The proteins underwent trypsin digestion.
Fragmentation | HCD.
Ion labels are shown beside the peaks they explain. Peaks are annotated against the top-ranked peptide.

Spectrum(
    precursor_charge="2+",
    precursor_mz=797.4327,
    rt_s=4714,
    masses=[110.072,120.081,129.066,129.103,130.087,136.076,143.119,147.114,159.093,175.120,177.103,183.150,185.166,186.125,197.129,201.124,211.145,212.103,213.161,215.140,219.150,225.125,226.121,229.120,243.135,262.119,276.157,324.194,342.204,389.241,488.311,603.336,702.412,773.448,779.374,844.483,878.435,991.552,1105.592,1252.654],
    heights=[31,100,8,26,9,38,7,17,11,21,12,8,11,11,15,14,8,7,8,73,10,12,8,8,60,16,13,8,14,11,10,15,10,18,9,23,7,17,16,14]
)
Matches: unassigned
Neutral mass: 1592.851 Da